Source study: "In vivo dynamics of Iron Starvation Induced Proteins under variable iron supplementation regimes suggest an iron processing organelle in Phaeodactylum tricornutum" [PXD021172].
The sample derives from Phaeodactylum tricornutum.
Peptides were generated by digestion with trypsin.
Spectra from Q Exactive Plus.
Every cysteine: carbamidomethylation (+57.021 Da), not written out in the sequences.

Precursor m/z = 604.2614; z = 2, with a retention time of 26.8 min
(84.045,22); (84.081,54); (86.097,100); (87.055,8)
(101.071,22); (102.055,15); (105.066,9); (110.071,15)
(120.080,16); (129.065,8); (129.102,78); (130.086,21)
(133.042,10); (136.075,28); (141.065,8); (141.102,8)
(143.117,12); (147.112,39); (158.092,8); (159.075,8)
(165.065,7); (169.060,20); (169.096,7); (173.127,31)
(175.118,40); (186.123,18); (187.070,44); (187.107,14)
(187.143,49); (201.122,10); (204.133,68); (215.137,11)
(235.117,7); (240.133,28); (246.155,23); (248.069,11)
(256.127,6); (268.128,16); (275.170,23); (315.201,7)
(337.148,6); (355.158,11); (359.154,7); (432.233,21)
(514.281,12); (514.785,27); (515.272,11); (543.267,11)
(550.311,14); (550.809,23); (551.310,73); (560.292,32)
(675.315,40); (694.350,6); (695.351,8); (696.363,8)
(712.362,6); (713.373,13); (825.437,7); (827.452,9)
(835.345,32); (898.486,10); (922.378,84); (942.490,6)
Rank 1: EGVSCDQWAR
Estimated confidence: very high
Modifications: only the fixed ones | Elemental formula: C49H74N16O18S | Calculated mass: 1206.5088 Da | Precursor error: -0.4 ppm | Cleavages seen: 8 of 9 | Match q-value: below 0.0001 | From protein: NADH dehydrogenase [ubiquinone] iron-sulfur protein 4, mitochondrial (PHATRDRAFT_48767, B7G8A8) | Location: 263-272 | Protein's organism: Phaeodactylum tricornutum | Stretches of unproven order: E1-G2
Peak assignments: imm(E-H2O) 84.045; imm(Q) 101.071; a1 102.055; imm(C(cam)) 133.042; y1-NH3 158.092; a2 159.075; b2-H2O 169.060; y1 175.118; b2 187.070; y2 246.155; b3-H2O 268.128; b4-H2O 355.158; y3 432.233; y4-NH3 543.267; y4 560.292; y5 675.315; y6 835.345; y7 922.378